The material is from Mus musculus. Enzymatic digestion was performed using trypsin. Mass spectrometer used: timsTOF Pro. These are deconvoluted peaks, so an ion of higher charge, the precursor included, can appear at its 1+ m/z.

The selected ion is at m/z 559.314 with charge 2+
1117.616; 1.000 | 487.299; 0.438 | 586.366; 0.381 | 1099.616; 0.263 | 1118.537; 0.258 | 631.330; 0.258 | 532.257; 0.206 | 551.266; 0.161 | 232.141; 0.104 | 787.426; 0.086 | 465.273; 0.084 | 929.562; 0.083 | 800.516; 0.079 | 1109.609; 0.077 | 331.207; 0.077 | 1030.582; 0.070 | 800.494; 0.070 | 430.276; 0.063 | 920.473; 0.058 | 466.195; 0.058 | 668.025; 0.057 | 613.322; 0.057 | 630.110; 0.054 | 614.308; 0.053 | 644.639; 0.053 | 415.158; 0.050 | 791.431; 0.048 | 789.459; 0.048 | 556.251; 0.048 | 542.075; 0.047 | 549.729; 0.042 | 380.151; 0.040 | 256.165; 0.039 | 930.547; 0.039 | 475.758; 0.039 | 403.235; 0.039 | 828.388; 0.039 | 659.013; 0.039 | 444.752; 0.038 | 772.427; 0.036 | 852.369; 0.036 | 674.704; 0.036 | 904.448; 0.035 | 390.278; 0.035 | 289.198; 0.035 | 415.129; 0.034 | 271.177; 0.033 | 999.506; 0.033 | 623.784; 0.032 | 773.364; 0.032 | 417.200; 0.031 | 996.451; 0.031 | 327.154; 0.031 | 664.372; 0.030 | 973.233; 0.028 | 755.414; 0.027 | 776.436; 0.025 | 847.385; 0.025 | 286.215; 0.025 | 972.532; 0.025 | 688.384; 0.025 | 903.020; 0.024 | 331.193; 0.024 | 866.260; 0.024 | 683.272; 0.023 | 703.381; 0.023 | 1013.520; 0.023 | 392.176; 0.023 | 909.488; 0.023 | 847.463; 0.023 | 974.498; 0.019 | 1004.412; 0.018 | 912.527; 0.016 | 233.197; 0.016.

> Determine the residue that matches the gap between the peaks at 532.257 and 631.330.
Peak-to-peak difference 99.073; matches valine (V), residue mass 99.068.

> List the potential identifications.
STEK(+86.04)VGVVGR 0.90

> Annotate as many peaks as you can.
232.14 (y2) | 331.21 (y3) | 430.28 (y4) | 487.30 (y5) | 586.37 (y6) | 800.49 (y7) | 465.27 (y8 2+) | 1030.58 (y9) | 532.26 (b4) | 631.33 (b5) | 787.43 (b7) | 912.53 (y8-NH3) | 613.32 (b5-H2O) | 614.31 (b5-NH3) | 1117.62 (parent) | 256.17 (int. VGV)

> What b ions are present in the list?
b4, b5 and b7.